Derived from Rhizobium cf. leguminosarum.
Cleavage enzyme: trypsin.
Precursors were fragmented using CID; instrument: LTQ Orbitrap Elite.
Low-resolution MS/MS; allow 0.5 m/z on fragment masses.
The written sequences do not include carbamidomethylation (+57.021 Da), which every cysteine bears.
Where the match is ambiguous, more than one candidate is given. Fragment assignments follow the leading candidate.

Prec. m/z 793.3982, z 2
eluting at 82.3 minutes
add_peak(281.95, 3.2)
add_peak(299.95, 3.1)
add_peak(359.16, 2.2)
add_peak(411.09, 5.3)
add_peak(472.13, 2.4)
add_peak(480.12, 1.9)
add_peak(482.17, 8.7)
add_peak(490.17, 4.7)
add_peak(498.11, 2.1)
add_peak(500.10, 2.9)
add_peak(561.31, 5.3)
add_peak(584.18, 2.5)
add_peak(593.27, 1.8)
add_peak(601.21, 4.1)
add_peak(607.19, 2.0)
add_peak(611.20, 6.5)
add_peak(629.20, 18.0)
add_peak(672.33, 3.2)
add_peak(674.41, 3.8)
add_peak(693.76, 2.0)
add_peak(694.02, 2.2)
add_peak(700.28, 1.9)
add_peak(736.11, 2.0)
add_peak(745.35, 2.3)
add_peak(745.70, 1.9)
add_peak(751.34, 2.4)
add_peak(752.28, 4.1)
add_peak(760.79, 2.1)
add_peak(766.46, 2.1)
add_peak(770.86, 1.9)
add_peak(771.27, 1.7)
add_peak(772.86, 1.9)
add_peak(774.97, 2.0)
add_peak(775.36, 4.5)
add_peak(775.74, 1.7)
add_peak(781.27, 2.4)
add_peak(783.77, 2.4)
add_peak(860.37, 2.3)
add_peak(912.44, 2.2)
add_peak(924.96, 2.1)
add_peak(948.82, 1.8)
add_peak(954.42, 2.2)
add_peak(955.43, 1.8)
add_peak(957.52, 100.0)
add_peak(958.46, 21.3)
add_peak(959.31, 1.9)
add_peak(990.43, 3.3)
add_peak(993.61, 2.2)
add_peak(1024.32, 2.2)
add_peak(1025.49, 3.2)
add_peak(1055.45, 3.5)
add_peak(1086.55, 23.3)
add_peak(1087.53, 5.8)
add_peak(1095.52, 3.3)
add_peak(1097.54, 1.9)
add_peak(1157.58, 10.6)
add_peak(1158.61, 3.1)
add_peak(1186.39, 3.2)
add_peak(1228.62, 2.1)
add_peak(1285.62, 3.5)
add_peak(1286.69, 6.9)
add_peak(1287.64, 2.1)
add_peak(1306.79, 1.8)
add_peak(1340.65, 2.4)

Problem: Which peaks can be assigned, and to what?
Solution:
359.16 → y3+
490.17 → y4+
561.31 → y5+
674.41 → y6+
745.35 → y7+
860.37 → y8+
957.52 → y9+
1086.55 → y10+
1157.58 → y11+
1286.69 → y12+
500.10 → b5+
629.20 → b6+
912.44 → b9+
1025.49 → b10+
1340.65 → b13+
411.09 → b4-H2O+
482.17 → b5-H2O+
611.20 → b6-H2O+
601.21 → a6+
958.46 → y9+ iso1
1087.53 → y10+ iso1
1158.61 → y11+ iso1
1287.64 → y12+ iso1

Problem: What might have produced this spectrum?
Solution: EGIEAEPDALAMIAR (confidence 0.99)

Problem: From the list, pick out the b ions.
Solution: b5, b6, b9, b10 and b13.

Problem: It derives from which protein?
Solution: DNA polymerase III subunit gamma/tau (dnaX, A0A7Z0E4C1, Rhizobium leguminosarum), residues 214 to 228; the same sequence is also encoded elsewhere (other genes: 1).